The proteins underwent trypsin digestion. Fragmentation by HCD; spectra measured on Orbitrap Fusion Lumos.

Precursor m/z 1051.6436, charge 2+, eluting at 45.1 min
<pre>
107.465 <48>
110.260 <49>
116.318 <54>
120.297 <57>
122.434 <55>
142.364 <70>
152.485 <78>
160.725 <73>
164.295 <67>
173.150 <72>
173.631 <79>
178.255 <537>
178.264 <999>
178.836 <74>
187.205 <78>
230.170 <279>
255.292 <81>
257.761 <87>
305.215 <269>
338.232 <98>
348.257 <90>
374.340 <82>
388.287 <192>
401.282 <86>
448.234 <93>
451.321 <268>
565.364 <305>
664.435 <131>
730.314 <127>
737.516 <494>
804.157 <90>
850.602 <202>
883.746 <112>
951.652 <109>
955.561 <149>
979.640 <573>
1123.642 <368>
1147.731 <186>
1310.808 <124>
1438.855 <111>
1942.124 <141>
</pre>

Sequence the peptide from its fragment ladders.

From precursor m/z 1051.6436 and charge 2+, the neutral mass comes to 2101.273 Da.

The y series is read from the C-terminus and starts from water plus a proton (19.018):
y1 451.321: +432.303 = K(+304.21)
y2 565.364: +114.043 = N
y3 664.435: +99.071 = V
y5 955.561: +291.126 = a gap, perhaps Q + Y
y7 1123.642: +168.081 = a gap, perhaps A + P
Last y ion to MH+: 978.64 = a stretch that the mass alone does not identify

With a proton (1.007) as the starting point, the b ladder from the N-terminus reads:
b1 737.516: +736.509 = K(+304.21) with the terminal +304.21
b2 850.602: +113.086 = L/I
b3 979.640: +129.038 = E
b5 1147.731: +168.091 = a gap, perhaps A + P
b6 1310.808: +163.077 = Y
b7 1438.855: +128.047 = Q
Subtract the last b ion from the whole peptide (MH+, less water): 645.41 = a stretch that the mass alone does not identify

From these steps alone: [TMTpro]-K[TMTpro]LE{168.091}YQVNK[TMTpro]. Mass does not tell L from I, so L stands for either.

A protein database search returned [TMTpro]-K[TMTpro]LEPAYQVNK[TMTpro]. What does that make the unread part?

168.091: PA, 168.090 by calculation
The whole peptide comes to 2101.272 Da, against 2101.273 measured.

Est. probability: 99%
Ions assigned: {"whole tag": 305.215, "y(1)+": 451.321, "y(2)+": 565.364, "y(3)+": 664.435, "b(1)+": 737.516, "b(2)+": 850.602, "a(3)+": 951.652, "y(5)+": 955.561, "b(3)+": 979.640, "y(7)+": 1123.642, "b(5)+": 1147.731, "b(6)+": 1310.808, "b(7)+": 1438.855}